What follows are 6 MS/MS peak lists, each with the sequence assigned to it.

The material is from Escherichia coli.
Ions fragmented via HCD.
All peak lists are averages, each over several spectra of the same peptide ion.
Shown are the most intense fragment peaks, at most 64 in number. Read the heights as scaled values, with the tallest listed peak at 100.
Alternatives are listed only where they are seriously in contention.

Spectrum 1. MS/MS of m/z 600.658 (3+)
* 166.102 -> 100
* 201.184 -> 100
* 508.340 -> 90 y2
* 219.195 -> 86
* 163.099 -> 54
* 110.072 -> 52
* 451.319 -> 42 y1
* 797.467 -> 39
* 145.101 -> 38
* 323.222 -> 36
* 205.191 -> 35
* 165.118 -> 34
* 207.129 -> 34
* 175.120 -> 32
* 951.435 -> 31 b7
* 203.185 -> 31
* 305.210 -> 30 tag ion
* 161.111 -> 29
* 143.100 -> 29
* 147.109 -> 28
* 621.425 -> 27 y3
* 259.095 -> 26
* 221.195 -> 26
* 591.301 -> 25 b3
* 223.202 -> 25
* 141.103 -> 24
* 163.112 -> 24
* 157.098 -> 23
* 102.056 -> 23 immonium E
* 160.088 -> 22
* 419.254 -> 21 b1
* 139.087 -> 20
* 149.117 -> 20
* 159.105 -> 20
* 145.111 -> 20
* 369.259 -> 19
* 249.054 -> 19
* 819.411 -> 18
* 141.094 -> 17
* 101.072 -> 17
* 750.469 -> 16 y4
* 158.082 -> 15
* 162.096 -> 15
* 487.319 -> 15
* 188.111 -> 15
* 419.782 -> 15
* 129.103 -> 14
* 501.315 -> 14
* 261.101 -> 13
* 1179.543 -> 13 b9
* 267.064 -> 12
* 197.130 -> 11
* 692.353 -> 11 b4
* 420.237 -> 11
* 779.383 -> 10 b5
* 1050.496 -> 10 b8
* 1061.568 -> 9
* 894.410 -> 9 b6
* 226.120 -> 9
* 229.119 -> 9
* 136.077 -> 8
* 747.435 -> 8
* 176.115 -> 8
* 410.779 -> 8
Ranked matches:
- (itraq8)-NGDTSN(deam)GVELGK(itraq8) (99%)

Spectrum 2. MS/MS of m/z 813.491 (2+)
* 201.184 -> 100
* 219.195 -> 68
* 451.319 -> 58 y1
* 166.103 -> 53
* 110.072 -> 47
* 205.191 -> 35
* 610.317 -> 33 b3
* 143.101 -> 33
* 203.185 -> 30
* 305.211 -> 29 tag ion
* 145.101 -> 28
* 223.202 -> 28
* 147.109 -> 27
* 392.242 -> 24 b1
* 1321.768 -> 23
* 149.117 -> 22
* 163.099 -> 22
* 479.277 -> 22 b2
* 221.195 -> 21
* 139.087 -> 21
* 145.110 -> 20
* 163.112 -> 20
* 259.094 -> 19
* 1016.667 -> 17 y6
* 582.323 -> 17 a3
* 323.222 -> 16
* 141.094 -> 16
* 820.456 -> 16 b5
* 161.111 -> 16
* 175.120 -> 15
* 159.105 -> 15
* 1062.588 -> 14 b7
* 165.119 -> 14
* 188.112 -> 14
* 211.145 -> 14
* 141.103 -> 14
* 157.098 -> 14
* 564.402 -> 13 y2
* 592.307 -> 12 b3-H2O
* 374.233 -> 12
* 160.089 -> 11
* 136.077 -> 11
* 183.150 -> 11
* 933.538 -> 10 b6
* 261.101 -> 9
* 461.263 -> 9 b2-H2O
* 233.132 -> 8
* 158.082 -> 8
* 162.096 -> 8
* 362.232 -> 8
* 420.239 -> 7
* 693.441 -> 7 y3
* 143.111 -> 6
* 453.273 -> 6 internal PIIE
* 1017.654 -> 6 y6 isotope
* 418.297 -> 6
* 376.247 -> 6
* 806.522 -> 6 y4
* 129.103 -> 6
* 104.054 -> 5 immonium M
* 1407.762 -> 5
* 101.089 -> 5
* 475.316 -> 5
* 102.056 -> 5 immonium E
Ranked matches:
- (itraq8)-SSMPIIELK(itraq8) (99%)

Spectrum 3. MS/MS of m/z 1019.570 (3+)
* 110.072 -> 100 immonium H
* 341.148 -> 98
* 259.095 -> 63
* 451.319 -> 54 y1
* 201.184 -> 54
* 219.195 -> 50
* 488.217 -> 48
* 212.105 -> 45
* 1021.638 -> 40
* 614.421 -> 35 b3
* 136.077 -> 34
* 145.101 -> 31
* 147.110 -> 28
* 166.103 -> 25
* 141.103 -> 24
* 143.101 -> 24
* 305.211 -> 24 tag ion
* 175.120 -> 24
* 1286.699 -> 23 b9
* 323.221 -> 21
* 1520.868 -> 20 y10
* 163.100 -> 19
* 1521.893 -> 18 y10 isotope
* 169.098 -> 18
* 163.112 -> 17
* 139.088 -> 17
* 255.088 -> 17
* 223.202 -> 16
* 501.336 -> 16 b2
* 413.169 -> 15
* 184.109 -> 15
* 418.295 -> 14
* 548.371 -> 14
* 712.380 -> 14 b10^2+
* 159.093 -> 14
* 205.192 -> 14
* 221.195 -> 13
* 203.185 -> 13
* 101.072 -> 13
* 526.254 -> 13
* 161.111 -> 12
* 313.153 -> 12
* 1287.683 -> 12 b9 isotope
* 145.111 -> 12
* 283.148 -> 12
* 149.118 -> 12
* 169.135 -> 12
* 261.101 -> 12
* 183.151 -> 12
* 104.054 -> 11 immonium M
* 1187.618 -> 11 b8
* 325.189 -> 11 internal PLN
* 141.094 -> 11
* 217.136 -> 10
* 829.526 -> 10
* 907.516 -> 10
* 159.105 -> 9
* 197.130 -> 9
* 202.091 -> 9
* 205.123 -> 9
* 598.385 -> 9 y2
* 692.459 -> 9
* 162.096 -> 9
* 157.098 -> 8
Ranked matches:
- (itraq8)-PVLPEMTDVHLPLNLNIEEFK(itraq8) (90%)

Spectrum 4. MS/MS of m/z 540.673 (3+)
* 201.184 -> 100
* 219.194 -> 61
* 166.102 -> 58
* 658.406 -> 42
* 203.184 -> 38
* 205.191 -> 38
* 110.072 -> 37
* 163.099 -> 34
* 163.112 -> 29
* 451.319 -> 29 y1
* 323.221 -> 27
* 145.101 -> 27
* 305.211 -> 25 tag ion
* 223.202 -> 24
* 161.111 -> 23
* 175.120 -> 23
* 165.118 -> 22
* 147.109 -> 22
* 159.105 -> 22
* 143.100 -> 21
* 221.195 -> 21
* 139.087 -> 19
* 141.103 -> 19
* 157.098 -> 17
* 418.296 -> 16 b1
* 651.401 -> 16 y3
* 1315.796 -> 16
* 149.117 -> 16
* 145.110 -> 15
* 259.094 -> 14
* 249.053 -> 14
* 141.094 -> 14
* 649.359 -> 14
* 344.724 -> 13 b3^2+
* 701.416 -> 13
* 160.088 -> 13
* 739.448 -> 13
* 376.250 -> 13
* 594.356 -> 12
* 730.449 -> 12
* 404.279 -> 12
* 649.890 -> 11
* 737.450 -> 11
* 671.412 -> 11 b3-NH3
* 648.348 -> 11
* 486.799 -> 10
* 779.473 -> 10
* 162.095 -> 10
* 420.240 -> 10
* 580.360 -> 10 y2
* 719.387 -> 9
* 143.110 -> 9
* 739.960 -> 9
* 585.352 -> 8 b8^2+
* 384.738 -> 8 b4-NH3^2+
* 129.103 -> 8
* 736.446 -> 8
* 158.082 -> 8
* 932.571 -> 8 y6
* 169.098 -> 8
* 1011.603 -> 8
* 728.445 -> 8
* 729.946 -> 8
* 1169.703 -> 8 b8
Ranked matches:
- (itraq8)-LNRPALAEK(itraq8) (90%)

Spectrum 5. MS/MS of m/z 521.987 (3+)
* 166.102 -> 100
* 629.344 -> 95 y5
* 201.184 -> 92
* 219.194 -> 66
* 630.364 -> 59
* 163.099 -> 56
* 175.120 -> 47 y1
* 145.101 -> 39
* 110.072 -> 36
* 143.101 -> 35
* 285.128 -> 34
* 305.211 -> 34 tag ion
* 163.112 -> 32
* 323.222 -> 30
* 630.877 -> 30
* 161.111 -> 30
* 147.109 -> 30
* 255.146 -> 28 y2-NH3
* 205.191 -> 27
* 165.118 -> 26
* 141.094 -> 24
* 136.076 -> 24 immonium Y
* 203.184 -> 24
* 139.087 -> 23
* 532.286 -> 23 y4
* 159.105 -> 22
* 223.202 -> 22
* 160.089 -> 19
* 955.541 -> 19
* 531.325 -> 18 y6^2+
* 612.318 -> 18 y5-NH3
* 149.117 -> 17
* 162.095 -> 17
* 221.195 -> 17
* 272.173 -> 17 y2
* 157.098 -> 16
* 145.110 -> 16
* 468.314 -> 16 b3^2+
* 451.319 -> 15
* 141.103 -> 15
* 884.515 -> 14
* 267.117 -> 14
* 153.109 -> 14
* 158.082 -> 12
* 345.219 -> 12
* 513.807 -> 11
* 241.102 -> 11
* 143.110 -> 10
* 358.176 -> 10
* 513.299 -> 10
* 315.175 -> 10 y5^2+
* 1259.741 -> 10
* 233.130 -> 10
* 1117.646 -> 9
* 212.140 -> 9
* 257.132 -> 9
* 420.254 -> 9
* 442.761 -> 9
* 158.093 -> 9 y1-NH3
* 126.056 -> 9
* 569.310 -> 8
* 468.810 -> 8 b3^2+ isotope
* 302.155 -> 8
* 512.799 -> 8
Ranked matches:
- (itraq8)-PTK(itraq8)PPYPR (99%)

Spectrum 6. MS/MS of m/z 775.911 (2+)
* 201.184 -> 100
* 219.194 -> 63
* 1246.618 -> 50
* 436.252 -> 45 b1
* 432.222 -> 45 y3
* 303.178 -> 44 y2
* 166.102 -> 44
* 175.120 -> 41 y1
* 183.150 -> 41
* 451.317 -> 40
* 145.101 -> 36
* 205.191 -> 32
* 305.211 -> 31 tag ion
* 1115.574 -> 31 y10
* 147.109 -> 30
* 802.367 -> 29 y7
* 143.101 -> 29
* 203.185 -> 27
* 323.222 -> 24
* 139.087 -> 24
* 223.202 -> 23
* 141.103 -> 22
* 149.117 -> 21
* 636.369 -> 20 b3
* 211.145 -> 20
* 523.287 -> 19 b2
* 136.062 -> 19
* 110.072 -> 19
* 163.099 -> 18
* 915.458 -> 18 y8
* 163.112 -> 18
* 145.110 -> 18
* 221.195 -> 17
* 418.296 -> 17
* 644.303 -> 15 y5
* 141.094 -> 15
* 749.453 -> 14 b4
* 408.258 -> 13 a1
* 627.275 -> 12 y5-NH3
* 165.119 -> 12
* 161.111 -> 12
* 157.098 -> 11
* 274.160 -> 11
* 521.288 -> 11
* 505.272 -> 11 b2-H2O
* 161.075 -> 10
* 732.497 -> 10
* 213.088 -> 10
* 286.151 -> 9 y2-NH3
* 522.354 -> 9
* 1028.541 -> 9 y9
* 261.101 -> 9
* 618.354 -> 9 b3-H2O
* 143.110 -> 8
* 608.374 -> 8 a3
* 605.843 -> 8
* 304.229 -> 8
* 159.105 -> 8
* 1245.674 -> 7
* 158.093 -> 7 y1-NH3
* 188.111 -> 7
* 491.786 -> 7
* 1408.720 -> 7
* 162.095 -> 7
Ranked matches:
- (itraq8)-MSLIGTPDEQR (99%)